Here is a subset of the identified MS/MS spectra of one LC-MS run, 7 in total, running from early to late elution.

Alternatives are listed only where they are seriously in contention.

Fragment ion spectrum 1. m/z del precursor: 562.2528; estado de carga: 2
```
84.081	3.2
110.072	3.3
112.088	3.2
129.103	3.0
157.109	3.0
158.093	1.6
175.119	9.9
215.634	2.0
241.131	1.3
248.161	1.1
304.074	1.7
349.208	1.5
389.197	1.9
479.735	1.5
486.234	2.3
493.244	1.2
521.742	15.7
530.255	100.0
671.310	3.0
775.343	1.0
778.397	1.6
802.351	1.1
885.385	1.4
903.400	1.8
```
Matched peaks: y1 at 175.119 | b5 at 671.310 | b6 at 802.351 | y1-H2O at 157.109 | y1-NH3 at 158.093 | y3-CH4SO at 389.197 | y6-CH4SO at 775.343 | y7-CH4SO at 903.400 | b7-CH4SO at 885.385 | parent-CH4SO^2+ at 530.255 | imm(R-NH3) at 112.088
Possible peptides:
- RQQEEMM[+15.9949]R (good)
- RQQEEM[+15.9949]MR (speculative)
Mass error: +0.0 ppm
Intensity explained: 76%
Residues the ladder does not order: R1-E5

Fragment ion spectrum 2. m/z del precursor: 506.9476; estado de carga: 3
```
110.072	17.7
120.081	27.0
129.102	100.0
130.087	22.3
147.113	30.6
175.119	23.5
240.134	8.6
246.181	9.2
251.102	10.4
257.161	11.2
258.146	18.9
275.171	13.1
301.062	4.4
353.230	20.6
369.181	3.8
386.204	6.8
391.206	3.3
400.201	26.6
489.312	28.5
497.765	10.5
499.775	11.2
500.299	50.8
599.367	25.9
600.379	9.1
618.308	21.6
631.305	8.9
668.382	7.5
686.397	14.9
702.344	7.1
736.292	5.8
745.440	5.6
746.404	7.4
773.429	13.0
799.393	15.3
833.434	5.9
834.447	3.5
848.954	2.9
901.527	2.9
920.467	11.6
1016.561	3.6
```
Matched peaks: y1 at 147.113 | y2 at 275.171 | y5 at 618.308 | y6 at 746.404 | y7 at 833.434 | y8 at 920.467 | b3 at 353.230 | b4 at 500.299 | b5 at 599.367 | b6 at 686.397 | b7 at 773.429 | b8 at 901.527 | b9 at 1016.561 | y1-H2O at 129.102 | y1-NH3 at 130.087 | y2-H2O at 257.161 | y2-NH3 at 258.146 | y3-H2O at 386.204 | b6-H2O at 668.382 | b9-H2O^2+ at 499.775 | a7 at 745.440 | imm(F) at 120.081
Possible peptides:
- RPVFVSSKDVEQK (firm)
Mass error: +0.5 ppm
Intensity explained: 68%
Residues the ladder does not order: R1-V3, V10-E11

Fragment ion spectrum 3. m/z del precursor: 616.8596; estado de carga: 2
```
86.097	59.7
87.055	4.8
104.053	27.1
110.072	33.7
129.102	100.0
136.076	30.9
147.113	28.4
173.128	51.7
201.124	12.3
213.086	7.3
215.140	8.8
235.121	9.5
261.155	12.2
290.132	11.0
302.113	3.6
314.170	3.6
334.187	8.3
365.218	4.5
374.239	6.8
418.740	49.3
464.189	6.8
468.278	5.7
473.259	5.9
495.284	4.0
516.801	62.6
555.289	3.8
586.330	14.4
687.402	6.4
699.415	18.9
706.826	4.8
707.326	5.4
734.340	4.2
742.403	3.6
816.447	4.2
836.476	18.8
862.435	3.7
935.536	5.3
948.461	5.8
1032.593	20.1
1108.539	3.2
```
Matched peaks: y5 at 586.330 | y6 at 699.415 | y7 at 836.476 | y7^2+ at 418.740 | y8 at 935.536 | y8^2+ at 468.278 | y9 at 1032.593 | y9^2+ at 516.801 | b2 at 201.124 | a2 at 173.128 | int PVH at 334.187 | imm(L/I) at 86.097 | imm(N) at 87.055 | imm(H) at 110.072
Possible peptides:
- SIPVHLNSLPR (firm)
Mass error: +0.8 ppm
Intensity explained: 54%
Residues the ladder does not order: S1-I2, N7-R11

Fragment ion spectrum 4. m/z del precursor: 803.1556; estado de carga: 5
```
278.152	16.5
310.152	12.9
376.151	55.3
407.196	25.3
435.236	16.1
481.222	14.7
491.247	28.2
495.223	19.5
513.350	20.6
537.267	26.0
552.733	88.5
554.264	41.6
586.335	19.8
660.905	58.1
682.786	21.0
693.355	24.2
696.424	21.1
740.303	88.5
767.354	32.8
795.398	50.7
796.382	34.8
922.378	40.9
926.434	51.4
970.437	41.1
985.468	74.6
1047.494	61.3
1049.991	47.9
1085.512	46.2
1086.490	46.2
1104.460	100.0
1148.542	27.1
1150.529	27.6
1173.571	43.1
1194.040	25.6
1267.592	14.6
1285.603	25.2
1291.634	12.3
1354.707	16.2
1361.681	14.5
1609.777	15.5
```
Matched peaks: y4 at 491.247 | y9 at 1047.494 | y10 at 1148.542 | y11 at 1285.603 | y14 at 1609.777 | y14^3+ at 537.267 | y17^2+ at 985.468 | y18^2+ at 1049.991 | y19^2+ at 1085.512 | b3 at 310.152 | b9^2+ at 495.223 | b10 at 1104.460 | b10^2+ at 552.733 | b12^2+ at 682.786 | b13^2+ at 740.303 | y11-H2O at 1267.592 | y14-H2O^2+ at 796.382 | y16-NH3^2+ at 926.434 | int YDP at 376.151 | int VHTP at 435.236
Possible peptides:
- THAKDGESYDPYDFSEAETQMPQVHTPKTDDSQEK (good)
Mass error: +0.7 ppm
Intensity explained: 59%
Residues the ladder does not order: T1-A3, K4-Y9, P11-Y12, F14-E16, T19-M21, P22-V24, P27-D31, S32-K35

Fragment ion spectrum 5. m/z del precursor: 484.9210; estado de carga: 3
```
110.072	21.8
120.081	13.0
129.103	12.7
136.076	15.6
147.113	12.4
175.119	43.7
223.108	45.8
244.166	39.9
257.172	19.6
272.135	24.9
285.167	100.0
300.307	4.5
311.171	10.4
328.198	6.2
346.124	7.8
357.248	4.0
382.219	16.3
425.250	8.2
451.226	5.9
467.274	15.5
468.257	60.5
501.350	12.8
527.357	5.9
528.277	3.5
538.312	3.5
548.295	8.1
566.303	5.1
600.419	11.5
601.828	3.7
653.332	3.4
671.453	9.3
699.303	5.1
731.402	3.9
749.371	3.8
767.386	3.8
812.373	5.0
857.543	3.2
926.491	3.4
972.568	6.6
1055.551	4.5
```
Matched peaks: y1 at 147.113 | y4 at 501.350 | y5 at 600.419 | y6 at 671.453 | y7 at 857.543 | y8 at 972.568 | y10^2+ at 601.828 | y1-H2O at 129.103 | a2 at 223.108 | int TED at 346.124 | imm(Y) at 136.076
Possible peptides:
- SYTEDWAVVVRK (firm)
Mass error: +0.2 ppm
Intensity explained: 24%
Residues the ladder does not order: S1-Y2, T3-E4, V9-R11
Further peaks fit a co-eluting peptide: RGAPPSSNIEDFHGLLPK, charge 4, m/z 484.51; its peaks: y2 at 244.166 | b3 at 285.167 | y3 at 357.248 | b4 at 382.219 | y5 at 527.357 | b6 at 566.303 | b7 at 653.332 | y9 at 1055.551

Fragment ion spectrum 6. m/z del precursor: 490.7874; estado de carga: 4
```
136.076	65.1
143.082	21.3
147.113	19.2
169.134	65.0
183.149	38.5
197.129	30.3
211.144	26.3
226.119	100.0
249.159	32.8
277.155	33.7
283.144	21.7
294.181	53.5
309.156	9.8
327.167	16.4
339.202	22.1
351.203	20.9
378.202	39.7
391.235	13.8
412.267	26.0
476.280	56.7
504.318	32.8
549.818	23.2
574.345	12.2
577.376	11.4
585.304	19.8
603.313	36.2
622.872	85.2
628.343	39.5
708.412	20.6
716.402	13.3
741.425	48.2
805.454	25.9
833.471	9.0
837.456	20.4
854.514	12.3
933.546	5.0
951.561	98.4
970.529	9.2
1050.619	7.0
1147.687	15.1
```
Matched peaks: y1 at 147.113 | y3 at 412.267 | y5 at 628.343 | y6 at 741.425 | y7 at 854.514 | y8 at 951.561 | y8^2+ at 476.280 | y10 at 1147.687 | y10^2+ at 574.345 | y11^2+ at 622.872 | b2 at 277.155 | b3 at 378.202 | b5 at 603.313 | b6 at 716.402 | y8-H2O at 933.546 | b5-H2O at 585.304 | a2 at 249.159 | int PV-CO at 169.134 | int LP-CO at 183.149 | int PV at 197.129 | int LP at 211.144 | int PQ at 226.119 | int PPV at 294.181 | int TPQ-H2O at 309.156 | int TPQ at 327.167 | int PQL at 339.202 | int PPVP at 391.235 | int PPVPI at 504.318 | imm(Y) at 136.076
Possible peptides:
- YLTPQLPPVPIISEHKK (firm)
Mass error: +0.6 ppm
Intensity explained: 85%
Residues the ladder does not order: Y1-L2, P4-Q5, P8-V9, S13-E14, H15-K16

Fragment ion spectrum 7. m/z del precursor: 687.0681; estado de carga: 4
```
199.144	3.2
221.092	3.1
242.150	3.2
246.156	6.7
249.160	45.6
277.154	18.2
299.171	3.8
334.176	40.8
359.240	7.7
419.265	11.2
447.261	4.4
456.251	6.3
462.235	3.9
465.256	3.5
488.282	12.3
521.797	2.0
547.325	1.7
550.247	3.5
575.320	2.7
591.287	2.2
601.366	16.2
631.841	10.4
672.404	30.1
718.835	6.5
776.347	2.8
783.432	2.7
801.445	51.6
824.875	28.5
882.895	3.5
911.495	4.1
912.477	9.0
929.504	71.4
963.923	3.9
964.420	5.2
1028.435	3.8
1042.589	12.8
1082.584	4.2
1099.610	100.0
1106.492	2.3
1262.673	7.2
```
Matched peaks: y10^2+ at 718.835 | y11^2+ at 776.347 | y12^2+ at 824.875 | y12^3+ at 550.247 | y14^2+ at 963.923 | y15^2+ at 1028.435 | y17^2+ at 1106.492 | b2 at 199.144 | y14^2+ isotope at 964.420
Possible peptides:
- VVSTFGVEYDPDNMQFHWDRFR (good)
Mass error: -0.3 ppm
Intensity explained: 11%
Residues the ladder does not order: S3-F5, G6-V7, Y9-D10, N13-R22

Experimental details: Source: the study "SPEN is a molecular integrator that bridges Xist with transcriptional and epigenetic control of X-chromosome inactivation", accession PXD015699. This sample is of Mus musculus origin. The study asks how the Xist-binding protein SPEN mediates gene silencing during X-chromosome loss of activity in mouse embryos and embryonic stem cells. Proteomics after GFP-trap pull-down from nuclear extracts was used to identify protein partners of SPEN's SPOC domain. The protein sample was treated with trypsin for digestion. Fragment spectra were generated by HCD and measured on Q Exactive HF-X.